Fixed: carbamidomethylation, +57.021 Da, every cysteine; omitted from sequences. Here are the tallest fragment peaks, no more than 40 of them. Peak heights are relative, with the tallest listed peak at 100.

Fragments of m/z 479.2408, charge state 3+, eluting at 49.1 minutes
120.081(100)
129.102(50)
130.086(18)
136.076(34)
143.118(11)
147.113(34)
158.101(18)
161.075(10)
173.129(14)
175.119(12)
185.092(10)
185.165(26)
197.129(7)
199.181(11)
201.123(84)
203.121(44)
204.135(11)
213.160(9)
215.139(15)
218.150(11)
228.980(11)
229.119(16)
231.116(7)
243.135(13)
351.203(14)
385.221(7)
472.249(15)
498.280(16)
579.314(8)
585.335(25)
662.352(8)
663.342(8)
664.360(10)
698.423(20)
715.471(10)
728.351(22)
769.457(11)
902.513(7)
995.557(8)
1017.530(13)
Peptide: MVGMDGFILSHTK - 99%
Modifications: none
Monoisotopic mass: 1434.6999 Da
Error: +0.4 ppm
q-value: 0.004
Neutral mass: 1434.701 Da
Marked peaks: 147.11 is y1, 385.22 is y3, 472.25 is y4, 585.34 is y5, 698.42 is y6, 902.51 is y8, 1017.53 is y9, 231.12 is b2, 129.10 is y1-H2O, 130.09 is y1-NH3, 203.12 is a2, 120.08 is Imm-F

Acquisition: The sample: organism: Metallosphaera javensis; material: whole cells; treatment: none (host monoculture). Digest: trypsin. Instrument = Orbitrap Exploris 480; fragmentation = HCD.